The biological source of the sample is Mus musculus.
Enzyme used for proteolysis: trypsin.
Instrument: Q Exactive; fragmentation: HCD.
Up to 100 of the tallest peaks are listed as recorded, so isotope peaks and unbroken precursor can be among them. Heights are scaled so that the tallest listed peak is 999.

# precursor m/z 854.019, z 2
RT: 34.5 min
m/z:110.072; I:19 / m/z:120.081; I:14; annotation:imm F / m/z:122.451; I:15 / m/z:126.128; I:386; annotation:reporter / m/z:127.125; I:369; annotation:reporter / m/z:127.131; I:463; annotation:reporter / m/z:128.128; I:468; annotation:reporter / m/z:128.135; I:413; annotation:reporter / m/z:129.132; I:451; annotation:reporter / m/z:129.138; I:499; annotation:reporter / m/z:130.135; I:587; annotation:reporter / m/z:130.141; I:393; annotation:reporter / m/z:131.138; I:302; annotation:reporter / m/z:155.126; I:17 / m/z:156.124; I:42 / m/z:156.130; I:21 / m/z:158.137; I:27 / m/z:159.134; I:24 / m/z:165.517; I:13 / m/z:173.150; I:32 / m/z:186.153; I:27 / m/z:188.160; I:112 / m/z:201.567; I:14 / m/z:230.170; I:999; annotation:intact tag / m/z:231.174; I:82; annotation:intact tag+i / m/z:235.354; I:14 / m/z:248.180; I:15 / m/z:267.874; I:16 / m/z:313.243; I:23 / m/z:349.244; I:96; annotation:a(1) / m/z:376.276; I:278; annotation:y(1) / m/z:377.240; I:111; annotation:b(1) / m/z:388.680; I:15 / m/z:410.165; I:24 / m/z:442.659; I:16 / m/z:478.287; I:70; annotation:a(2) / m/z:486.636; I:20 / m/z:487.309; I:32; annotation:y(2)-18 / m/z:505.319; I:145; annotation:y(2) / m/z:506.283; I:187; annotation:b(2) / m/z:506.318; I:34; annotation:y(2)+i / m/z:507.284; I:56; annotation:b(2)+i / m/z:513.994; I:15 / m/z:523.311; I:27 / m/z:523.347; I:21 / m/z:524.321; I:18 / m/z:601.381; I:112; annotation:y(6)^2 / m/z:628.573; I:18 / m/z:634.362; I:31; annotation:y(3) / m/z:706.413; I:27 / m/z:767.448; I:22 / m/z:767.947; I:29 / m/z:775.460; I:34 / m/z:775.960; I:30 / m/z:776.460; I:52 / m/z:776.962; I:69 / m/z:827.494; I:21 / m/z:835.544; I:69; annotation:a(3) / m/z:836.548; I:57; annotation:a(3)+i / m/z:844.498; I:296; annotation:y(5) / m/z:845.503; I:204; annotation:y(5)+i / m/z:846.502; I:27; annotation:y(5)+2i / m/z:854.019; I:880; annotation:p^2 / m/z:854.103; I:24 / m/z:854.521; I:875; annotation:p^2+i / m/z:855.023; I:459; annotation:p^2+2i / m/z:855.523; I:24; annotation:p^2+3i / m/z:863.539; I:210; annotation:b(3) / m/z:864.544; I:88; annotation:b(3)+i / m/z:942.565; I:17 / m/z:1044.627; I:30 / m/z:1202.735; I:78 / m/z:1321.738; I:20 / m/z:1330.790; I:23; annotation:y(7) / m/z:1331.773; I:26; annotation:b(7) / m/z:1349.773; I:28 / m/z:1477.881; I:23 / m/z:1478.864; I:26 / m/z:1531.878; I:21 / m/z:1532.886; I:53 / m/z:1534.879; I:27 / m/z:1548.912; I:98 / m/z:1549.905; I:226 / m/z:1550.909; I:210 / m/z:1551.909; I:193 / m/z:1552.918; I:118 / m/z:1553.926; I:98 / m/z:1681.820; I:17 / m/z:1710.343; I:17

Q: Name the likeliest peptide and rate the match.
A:
#1 [+229.1629]-FEK[+229.1629]PLEEK[+229.1629] 0.99

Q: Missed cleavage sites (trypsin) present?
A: Zero.

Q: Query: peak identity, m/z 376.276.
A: The signal at m/z 376.276 is annotated y(1): the last residue (K), charge 1+.

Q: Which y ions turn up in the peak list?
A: y1, y2, y3, y5, y6 and y7.